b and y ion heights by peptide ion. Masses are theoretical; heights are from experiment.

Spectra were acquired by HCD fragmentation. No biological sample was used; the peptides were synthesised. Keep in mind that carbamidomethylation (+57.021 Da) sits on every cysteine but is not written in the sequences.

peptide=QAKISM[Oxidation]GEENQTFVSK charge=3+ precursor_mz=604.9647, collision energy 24
147.113 21 y1
200.103 7 b2
234.145 100 y2
291.168 2 y5^2+
333.213 37 y3
338.178 5 b6^2+
355.198 4 y6^2+
366.689 4 b7^2+
412.219 12 y7^2+
431.210 34 b8^2+
441.282 6 b4
476.740 12 y8^2+
480.282 41 y4
495.732 22 b9^2+
528.314 4 b5
541.262 5 y9^2+
552.753 22 b10^2+
569.772 8 y10^2+
581.329 83 y5
616.782 20 b11^2+
643.290 6 y11^2+
667.306 19 b12^2+
675.349 9 b6
686.806 4 y12^2+
709.388 38 y6
740.840 12 b13^2+
790.375 14 b14^2+
807.396 25 y14^2+
823.431 78 y7
833.891 5 b15^2+
842.914 13 y15^2+
861.413 11 b8
952.473 66 y8
990.456 8 b9
1081.516 3 y9
1104.499 5 b10
1138.537 14 y10

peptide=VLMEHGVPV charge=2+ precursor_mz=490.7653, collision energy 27
118.086 2 y1
213.160 11 b2
215.139 100 y2
314.207 1 y3
383.699 1 b7^2+
432.226 2 b8^2+
441.231 1 y8^2+
473.243 2 b4
508.288 1 y5
610.302 3 b5
637.330 1 y6
667.323 25 b6
766.392 71 b7
768.371 18 y7
863.444 1 b8
881.455 7 y8

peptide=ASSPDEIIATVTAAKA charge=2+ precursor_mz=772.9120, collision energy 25
159.076 2 b2
218.150 10 y2
246.108 2 b3
289.187 5 y3
343.161 1 b4
360.224 7 y4
458.188 2 b5
461.272 15 y5
544.322 1 y11^2+
560.340 8 y6
587.231 6 b6
650.361 100 y13^2+
661.388 15 y7
693.877 41 y14^2+
700.315 9 b7
728.388 1 b15^2+
732.425 32 y8
737.393 1 y15^2+
813.399 5 b8
845.509 41 y9
884.436 3 b9
958.593 14 y10
985.484 1 b10
1084.552 1 b11
1087.636 6 y11
1185.600 1 b12
1202.663 5 y12
1299.715 10 y13
1327.674 1 b14
1386.747 2 y14

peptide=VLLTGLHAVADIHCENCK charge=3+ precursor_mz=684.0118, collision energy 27
147.113 4 y1
213.160 64 b2
326.244 9 b3
421.186 3 y3
424.163 21 y6^2+
480.705 74 y7^2+
550.229 5 y4
623.271 5 y10^2+
658.790 14 y11^2+
710.260 25 y5
727.319 34 y12^2+
783.861 8 y13^2+
812.372 41 y14^2+
847.319 15 y6
862.896 79 y15^2+
919.438 100 y16^2+
960.403 5 y7
975.980 15 y17^2+
1075.430 4 y8
1090.625 28 b11
1146.467 11 y9
1245.535 4 y10
1316.572 5 y11

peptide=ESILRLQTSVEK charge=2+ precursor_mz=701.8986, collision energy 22
147.113 99 y1
276.155 100 y2
330.166 14 b3
375.224 22 y3
462.256 24 y4
537.319 11 y9^2+
563.304 45 y5
564.325 8 b10^2+
593.861 14 y10^2+
599.351 15 b5
628.846 36 b11^2+
637.377 98 y11^2+
691.362 11 y6
712.435 12 b6
804.446 21 y7
840.494 39 b7
941.541 23 b8
1028.573 26 b9
1127.642 91 b10
1256.684 94 b11

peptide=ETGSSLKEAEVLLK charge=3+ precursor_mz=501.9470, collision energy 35
147.113 97 y1
187.144 9 y3^2+
260.197 78 y2
373.281 43 y3
465.287 36 y8^2+
472.349 39 y4
521.829 17 y9^2+
565.345 35 y10^2+
601.392 29 y5
608.861 39 y11^2+
637.372 100 y12^2+
672.429 29 y6
687.896 14 y13^2+
703.362 7 b7
801.472 55 y7
929.567 24 y8

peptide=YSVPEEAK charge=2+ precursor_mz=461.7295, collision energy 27
147.113 1 y1
218.150 5 y2
251.103 23 b2
287.148 9 y5^2+
336.682 6 y6^2+
347.193 4 y3
350.171 1 b3
476.235 3 y4
573.288 100 y5
672.356 30 y6
705.309 1 b6
759.388 30 y7

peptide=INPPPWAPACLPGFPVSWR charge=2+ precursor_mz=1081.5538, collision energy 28
175.119 1 y1
228.134 4 b2
422.240 1 b4
644.352 2 y5
776.409 3 b7
870.938 4 y15^2+
919.464 12 y16^2+
945.494 4 y8
967.990 100 y17^2+
1025.012 1 y18^2+
1386.699 12 y12
1457.736 1 y13